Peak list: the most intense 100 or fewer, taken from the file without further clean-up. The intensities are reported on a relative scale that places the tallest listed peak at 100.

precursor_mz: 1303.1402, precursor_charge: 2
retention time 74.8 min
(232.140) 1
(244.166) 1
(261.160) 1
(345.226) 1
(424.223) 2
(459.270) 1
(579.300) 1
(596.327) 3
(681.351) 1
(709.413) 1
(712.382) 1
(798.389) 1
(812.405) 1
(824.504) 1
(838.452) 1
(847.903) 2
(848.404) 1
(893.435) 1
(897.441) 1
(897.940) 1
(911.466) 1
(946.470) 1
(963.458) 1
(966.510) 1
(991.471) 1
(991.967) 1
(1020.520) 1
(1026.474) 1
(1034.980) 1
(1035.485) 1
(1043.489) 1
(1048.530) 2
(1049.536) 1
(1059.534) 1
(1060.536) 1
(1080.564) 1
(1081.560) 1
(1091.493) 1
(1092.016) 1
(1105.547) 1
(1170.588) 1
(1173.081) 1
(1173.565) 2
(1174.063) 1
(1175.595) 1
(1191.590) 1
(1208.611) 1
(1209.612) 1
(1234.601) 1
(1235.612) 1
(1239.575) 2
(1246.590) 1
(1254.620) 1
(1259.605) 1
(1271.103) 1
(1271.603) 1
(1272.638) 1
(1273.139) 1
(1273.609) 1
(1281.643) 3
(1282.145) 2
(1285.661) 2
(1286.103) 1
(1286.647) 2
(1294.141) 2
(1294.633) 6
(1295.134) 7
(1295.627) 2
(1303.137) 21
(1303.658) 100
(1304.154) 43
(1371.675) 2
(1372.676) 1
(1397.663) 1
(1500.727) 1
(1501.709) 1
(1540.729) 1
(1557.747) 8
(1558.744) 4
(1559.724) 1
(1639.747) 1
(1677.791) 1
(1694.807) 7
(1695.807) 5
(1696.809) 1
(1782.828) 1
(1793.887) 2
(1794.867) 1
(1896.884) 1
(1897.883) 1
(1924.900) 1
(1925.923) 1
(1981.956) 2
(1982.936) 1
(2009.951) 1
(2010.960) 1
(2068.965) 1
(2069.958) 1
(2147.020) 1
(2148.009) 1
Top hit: LFYLSGMVHGEYQNQEIHNLGR
Assignment confidence: 99%
Calculated monoisotopic mass: 2604.2543 Da
Error: +4.4 ppm
Share of listed intensity explained: 40%
Backbone bonds with an ion: 20 of 21
Protein match: Ribosome biogenesis protein BMS1 homolog (BMS1, Q14692)
Position in protein: 216-237
Order taken from the database: G21-R22
What each peak is:
232.140 → y2
261.160 → b2
345.226 → y3
424.223 → b3
459.270 → y4
579.300 → y5-NH3
596.327 → y5
681.351 → b6
709.413 → y6
812.405 → b7
838.452 → y7
847.903 → y14 2+
848.404 → y14 2+ 13C
897.441 → y15 2+
897.940 → y15 2+ 13C
911.466 → b8
966.510 → y8
991.471 → y17 2+
991.967 → y17 2+ 13C
1026.474 → y18-NH3 2+
1034.980 → y18 2+
1035.485 → y18 2+ 13C
1048.530 → b9
1049.536 → b9 13C
1080.564 → y9
1081.560 → y9 13C
1105.547 → b10
1173.081 → y20 2+
1191.590 → y10-NH3
1208.611 → y10
1209.612 → y10 13C
1234.601 → b11
1235.612 → b11 13C
1246.590 → y21 2+
1294.141 → parent-H2O 2+
1294.633 → parent-NH3 2+
1295.134 → parent-NH3 2+ 13C
1295.627 → parent-NH3 2+ 13C2
1303.137 → parent 2+
1371.675 → y11
1372.676 → y11 13C
1397.663 → b12
1500.727 → y12
1540.729 → y13-NH3
1557.747 → y13
1558.744 → y13 13C
1639.747 → b14
1677.791 → y14-NH3
1694.807 → y14
1695.807 → y14 13C
1696.809 → y14 13C2
1793.887 → y15
1896.884 → b16
1897.883 → b16 13C
1924.900 → y16
1981.956 → y17
2009.951 → b17
2010.960 → b17 13C
2068.965 → y18
2069.958 → y18 13C
2147.020 → b18
2148.009 → b18 13C

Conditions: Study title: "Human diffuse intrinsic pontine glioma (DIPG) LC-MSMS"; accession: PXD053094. organism=Homo sapiens. The sample: material: anti-Flag immunoprecipitate from whole-cell lysate; extract: Flag affinity pull-down, SDS-PAGE gel bands. Proteins were digested with trypsin. Note that the data were acquired on Q Exactive HF with HCD fragmentation.